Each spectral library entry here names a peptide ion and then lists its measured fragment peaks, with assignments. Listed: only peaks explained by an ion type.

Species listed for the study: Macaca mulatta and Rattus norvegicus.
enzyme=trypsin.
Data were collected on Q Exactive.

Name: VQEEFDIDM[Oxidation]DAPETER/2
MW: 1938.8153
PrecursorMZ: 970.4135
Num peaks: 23
141.1014 14 internal AP-CO
169.0963 19 internal AP
175.1185 23 y1
211.1064 21 b2-NH3
228.1330 56 b2
258.1074 19 internal QE
357.1741 33 b3
387.1513 20 internal QEE
631.3029 100 y5
702.3376 65 y6
900.4000 21 y8-CH4SO
964.4085 25 y8
1015.4276 45 y9-CH4SO
1079.4202 49 y9
1128.5137 26 y10-CH4SO
1192.5087 27 y10
1243.5408 23 y11-CH4SO
1307.5354 36 y11
1390.6023 27 y12-CH4SO
1454.6213 37 y12
1583.6534 17 y13
1648.6976 19 y14-CH4SO
1712.7046 25 y14
Confidence: 0.99

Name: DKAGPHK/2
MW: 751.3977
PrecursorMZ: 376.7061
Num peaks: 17
70.0657 16 imm(P)
84.0811 56 imm(K-NH3)
88.0394 4 a1
110.0713 11 imm(H)
129.1021 100 y1-H2O
130.0859 14 y1-NH3
147.1124 26 y1
226.1173 28 b2-H2O
244.1279 4 b2
284.1705 9 y2
297.1550 8 b3-H2O
363.1758 13 internal AGPH
381.2227 8 y3
420.2357 3 y4-H2O
438.2439 18 y4
509.2813 56 y5
606.3031 3 b6
Confidence: 0.99

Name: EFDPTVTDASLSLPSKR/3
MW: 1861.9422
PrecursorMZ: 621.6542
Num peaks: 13
175.1187 48 y1
249.1228 52 a2
259.1075 42 b2-H2O
487.2982 100 y4
587.8232 26 y11(2+)
600.3834 23 y5
687.4161 70 y6
736.4108 27 y14(2+)
800.4992 30 y7
887.5370 41 y8
958.5648 30 y9
1073.5917 28 y10
1174.6390 55 y11
Confidence: 0.99